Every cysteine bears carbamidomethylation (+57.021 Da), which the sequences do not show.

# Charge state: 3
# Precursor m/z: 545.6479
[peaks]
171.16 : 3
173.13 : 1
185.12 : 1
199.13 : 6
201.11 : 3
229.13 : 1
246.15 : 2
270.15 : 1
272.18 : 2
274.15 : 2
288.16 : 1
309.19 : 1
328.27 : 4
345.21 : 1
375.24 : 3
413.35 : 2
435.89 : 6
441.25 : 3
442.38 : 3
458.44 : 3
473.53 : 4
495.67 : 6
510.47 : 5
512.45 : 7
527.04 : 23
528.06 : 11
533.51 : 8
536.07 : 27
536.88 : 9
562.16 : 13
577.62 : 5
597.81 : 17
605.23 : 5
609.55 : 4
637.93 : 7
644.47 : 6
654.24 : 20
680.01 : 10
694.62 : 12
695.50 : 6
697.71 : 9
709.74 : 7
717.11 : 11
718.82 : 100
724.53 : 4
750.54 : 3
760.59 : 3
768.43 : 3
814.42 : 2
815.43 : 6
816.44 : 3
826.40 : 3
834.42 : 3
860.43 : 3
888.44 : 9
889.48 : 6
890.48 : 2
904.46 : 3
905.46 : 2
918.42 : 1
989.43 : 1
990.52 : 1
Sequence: VVEIAPAAHLDPQLR(+6.02)
Estimated confidence: 0.99
Share of listed intensity explained: 44%
Cleavages seen: 6 of 14
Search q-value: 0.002
Protein: Pyruvate carboxylase, mitochondrial (PC, P11498)
Residues: 274-288
Organism: Homo sapiens
Order not shown by the fragments: P6-H9, L10-R15
Fragment annotation: 562.16 = y10 2+, 597.81 = y11 2+ +A, 654.24 = y12 2+ +I, 718.82 = y13 2+ +E, 768.43 = y14 2+ +V, 199.13 = b2 +VV, 328.27 = b3 +E, 441.25 = b4 +I, 512.45 = b5 +A, 888.44 = b9, 171.16 = a2, 889.48 = b9 iso1

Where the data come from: The sample derives from Homo sapiens. SILAC-labelled 293T cells transfected with tagged constructs; streptavidin affinity purification; pooled samples on SDS-PAGE, in-gel trypsin digestion; nanoLC C18 reversed phase, Orbitrap Velos Pro, data-dependent Top20 CID. Experimental condition: strain: 293T; material: cell lysate; extract: streptavidin affinity purification. Proteolytic enzyme: trypsin. Data acquired on LTQ Orbitrap Velos. Fragments were measured at unit resolution, so match them within 0.5 m/z.